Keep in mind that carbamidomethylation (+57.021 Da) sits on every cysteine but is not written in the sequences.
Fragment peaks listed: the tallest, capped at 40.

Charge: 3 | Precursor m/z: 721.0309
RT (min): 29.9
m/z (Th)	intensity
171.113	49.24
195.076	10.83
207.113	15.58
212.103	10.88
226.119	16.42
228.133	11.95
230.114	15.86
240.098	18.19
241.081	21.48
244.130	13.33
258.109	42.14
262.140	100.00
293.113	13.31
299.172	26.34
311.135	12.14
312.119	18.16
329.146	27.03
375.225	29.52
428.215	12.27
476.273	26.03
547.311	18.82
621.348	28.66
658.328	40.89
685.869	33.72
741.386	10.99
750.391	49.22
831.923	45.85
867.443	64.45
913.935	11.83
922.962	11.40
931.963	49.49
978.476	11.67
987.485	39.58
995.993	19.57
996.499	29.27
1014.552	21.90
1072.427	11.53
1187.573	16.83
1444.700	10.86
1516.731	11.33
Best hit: AVQEAYEEARPLQEATIDK
ID confidence: secure, 99%
Chemical formula: C93H149N25O34; Cleavages seen: 12 of 18; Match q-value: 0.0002; Observed mass: 2160.071 Da
Annotated peaks: 171.113 b2, 228.133 internal VQ, 230.114 internal QE-CO, 240.098 internal QE-H2O, 244.130 y2-H2O, 258.109 internal QE, 262.140 y2, 293.113 internal YE, 299.172 b3, 311.135 internal QEA-H2O, 329.146 internal QEA, 375.225 y3, 428.215 b4, 476.273 y4, 547.311 y5, 621.348 y11^2+, 685.869 y12^2+, 741.386 y13-H2O^2+, 750.391 y13^2+, 831.923 y14^2+, 867.443 y15^2+, 922.962 y16-H2O^2+, 931.963 y16^2+, 987.485 y17-NH3^2+, 995.993 y17^2+, 996.499 y17^2+ isotope, 1014.552 y9

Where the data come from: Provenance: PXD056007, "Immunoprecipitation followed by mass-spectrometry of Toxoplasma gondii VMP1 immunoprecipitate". Taxon: Toxoplasma gondii RH. Experimental condition: strain: RH TIR1; material: tachyzoites grown in human foreskin fibroblasts; genotype: VMP1 auxin-inducible degron, HA-tagged; treatment: no auxin (IAA); time: 48 h post-infection; extract: anti-HA immunoprecipitate. enzyme=trypsin. The instrument in this experiment was Q Exactive HF; ions were fragmented by HCD.